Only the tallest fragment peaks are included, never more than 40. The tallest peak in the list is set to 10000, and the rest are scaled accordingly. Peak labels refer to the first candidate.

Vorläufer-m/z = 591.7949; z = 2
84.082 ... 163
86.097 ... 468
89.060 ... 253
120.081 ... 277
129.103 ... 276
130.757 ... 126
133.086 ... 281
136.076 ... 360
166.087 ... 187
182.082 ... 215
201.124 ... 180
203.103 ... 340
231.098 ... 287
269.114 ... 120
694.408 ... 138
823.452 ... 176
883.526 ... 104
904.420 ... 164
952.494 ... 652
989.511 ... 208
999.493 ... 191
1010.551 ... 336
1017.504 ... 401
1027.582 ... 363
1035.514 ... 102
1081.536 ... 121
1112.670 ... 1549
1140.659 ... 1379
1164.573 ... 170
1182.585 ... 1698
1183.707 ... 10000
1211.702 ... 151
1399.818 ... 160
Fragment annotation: p 1182.585, y7 952.494, imm. L/I 86.097, b8 1017.504, a2 203.103, b2 231.098, imm. F 120.081, a8 989.511, b8-H2O 999.493, y1 166.087, y6 823.452, b7 904.420, imm. K-NH3 84.082, y5 694.408, y8 1081.536
Candidates: {"TEEEMRKLF": 0.99}
PTMs: none
Elemental formula: C51H83N13O17S
Error: +0.2 ppm
Bonds covered: 6 of 8
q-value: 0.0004
Species: Homo sapiens
Measured neutral mass: 1181.575 Da

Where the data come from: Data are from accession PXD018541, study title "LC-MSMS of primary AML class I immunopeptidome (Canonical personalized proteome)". Species: Homo sapiens. Sample conditions: material: xenograft tumor from NSG mouse; clinical group: acute myeloid leukemia; extract: MHC class I peptides. Data were acquired on peptides that had not been treated with a protease. Run on Q Exactive HF.